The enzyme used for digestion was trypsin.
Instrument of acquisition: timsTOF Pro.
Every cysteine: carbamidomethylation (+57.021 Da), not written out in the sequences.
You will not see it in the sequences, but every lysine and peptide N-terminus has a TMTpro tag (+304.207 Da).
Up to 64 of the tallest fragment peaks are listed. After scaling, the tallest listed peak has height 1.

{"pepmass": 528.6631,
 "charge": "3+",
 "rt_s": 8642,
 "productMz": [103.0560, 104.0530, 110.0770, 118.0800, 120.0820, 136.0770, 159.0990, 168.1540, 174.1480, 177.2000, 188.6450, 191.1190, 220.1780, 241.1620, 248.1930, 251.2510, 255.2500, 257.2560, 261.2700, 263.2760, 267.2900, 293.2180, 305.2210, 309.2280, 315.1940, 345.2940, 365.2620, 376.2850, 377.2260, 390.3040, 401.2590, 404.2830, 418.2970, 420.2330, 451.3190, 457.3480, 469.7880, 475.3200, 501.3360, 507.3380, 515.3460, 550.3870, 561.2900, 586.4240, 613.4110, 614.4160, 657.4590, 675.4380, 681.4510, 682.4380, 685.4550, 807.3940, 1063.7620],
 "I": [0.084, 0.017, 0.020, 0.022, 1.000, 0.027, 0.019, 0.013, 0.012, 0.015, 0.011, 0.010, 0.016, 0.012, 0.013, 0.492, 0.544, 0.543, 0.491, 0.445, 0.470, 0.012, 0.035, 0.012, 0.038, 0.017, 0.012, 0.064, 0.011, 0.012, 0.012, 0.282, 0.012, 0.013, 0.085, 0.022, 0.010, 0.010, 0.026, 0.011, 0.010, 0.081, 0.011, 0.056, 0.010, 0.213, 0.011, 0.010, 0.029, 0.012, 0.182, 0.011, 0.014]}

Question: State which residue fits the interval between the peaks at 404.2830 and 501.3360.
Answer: Measured gap 97.0530 versus residue mass 97.0528: a match to proline (P).

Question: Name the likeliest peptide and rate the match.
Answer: VPLAFAMVK (highly likely)

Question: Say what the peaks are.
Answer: imm M 104.05; imm F 120.08; a1 376.29; b1 404.28; y1 451.32; b2 501.34; y2 550.39; a3 586.42; b3 614.42; a4 657.46; b4 685.46

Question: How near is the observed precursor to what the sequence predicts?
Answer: The calculated value is m/z 528.6661, and the resulting error is -5.8 ppm.

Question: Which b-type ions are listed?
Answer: b1, b2, b3 and b4.